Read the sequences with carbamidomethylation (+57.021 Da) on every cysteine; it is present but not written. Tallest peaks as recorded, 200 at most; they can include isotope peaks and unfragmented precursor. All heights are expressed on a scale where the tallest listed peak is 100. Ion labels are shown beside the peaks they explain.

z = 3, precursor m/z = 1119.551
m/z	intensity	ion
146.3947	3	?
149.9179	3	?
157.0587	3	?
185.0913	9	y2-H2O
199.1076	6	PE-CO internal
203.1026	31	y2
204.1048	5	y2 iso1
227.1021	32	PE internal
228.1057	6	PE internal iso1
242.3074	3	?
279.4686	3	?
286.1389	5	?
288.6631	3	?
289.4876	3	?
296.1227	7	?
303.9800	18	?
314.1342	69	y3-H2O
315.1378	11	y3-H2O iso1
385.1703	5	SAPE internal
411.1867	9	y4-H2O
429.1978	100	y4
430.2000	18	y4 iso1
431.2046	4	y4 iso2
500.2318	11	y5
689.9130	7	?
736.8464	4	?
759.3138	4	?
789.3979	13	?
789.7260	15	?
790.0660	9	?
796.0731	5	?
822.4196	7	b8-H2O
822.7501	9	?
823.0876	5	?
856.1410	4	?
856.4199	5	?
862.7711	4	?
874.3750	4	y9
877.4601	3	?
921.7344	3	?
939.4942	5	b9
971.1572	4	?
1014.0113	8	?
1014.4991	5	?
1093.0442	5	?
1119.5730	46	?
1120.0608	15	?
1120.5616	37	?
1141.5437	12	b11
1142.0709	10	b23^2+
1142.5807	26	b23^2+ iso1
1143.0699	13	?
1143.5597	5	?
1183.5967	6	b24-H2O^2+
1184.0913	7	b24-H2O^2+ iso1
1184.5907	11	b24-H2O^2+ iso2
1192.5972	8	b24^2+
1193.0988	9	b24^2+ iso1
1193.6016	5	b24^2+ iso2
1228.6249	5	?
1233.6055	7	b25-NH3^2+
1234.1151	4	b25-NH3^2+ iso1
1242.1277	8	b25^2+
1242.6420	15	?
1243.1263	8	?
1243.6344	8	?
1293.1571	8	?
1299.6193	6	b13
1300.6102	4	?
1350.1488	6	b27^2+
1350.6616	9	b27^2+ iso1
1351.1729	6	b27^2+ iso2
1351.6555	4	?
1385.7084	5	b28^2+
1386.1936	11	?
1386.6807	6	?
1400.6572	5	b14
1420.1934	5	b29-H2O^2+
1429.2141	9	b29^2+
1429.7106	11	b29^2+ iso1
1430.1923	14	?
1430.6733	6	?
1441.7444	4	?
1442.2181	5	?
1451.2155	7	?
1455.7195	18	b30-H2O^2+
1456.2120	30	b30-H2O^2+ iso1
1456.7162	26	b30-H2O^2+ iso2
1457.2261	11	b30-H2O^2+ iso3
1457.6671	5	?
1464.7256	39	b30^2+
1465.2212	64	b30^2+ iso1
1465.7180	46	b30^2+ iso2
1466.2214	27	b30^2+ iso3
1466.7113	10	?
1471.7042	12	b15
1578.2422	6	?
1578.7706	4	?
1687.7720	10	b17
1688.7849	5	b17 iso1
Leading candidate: APATVEDRVSDSATASEKPISAVTVTDASAPESP (prob. 0.90)
Mods: none
Formula: C140H230N38O57
Matched intensity: 66%
Backbone bonds with an ion: 14 of 33
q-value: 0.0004
Measured neutral mass: 3355.631 Da
Stretches of unproven order: A1-V9, S10-D11, S12-A13, S16-E17, K18-V23, T26-D27, P31-E32, S33-P34

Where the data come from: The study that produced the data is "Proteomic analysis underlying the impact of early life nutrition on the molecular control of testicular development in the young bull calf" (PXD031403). Sample origin: Bos taurus. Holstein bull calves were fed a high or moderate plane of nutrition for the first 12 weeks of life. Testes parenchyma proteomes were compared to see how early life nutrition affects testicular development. The sample: material: testes parenchyma. Peptides were produced with trypsin as the protease. Acquisition details: instrument Q Exactive, fragmentation HCD.